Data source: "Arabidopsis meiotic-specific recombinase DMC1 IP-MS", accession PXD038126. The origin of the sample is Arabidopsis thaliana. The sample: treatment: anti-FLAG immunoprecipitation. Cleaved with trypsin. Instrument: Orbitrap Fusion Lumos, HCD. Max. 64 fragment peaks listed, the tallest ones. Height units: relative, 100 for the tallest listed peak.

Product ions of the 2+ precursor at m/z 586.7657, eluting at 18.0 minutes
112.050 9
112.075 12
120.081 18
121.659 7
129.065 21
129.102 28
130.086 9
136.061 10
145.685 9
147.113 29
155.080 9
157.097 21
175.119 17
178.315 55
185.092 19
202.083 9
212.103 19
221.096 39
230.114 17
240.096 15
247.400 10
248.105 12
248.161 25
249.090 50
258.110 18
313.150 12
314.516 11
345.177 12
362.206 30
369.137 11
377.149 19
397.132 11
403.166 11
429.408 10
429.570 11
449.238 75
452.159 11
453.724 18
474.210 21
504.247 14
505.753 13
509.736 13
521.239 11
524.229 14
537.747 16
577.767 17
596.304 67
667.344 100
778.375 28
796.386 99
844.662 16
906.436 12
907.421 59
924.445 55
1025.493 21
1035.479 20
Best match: M(+15.99)TQEAFSNTK
Match confidence: 0.99
Mods: oxidation on M1
Formula: C48H77N13O19S
Calculated mass: 1171.5179 Da
Error: -0.9 ppm
Bonds covered: 9 of 9
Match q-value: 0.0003
Observed mass: 1171.517 Da
Order taken from the database: none
Fragment annotation: 120.08 [F immonium], 129.10 [y1-18], 130.09 [y1-17], 147.11 [y1], 185.09 [b2-64], 202.08 [SN internal], 212.10 [TQ-18 internal], 221.10 [a2], 230.11 [TQ internal], 240.10 [QE-18 internal], 248.16 [y2], 249.09 [b2], 258.11 [QE internal], 313.15 [b3-64], 345.18 [y3-17], 362.21 [y3], 377.15 [b3], 449.24 [y4], 453.72 [y8-18^2], 504.25 [y9-18^2], 577.77 [precursor-18^2], 596.30 [y5], 667.34 [y6], 778.38 [y7-18], 796.39 [y7], 906.44 [y8-18], 907.42 [y8-17], 924.45 [y8], 1025.49 [y9]